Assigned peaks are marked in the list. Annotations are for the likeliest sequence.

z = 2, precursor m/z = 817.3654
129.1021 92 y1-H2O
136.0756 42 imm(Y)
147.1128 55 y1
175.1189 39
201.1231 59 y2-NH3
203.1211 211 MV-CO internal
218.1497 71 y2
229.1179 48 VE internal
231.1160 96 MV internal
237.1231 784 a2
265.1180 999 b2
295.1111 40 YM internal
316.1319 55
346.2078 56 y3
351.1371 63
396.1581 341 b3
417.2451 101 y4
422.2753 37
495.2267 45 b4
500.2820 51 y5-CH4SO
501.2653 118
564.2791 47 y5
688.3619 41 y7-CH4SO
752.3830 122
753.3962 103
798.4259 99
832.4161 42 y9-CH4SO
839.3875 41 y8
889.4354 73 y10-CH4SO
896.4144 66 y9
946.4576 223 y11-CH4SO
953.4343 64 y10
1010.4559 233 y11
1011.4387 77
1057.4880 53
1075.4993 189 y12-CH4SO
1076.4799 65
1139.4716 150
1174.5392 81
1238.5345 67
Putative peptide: TYMVEGGGSSTM(ox)AQAK, 99%
Modifications: oxidation on M12
Elemental formula: C66H108N18O26S2
Calculated mass: 1632.7124 Da
Precursor mass error: +2.4 ppm
Intensity explained: 78%
Cleavages seen: 12 of 15
Observed mass: 1632.716 Da
Residues whose order the peaks leave open: T1-Y2, S9-T11

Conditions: Organism: Homo sapiens. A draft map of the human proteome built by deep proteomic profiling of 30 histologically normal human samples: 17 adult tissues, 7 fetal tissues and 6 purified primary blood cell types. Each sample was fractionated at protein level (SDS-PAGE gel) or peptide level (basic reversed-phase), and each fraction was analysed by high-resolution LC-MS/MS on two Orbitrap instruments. Sample conditions: clinical group: histologically normal; time: fetal; material: liver; extract: basic reversed-phase peptide fractionation; method: basic reversed-phase fractionation, LTQ Orbitrap Elite; fraction: 17. The experiment used HCD for fragmentation.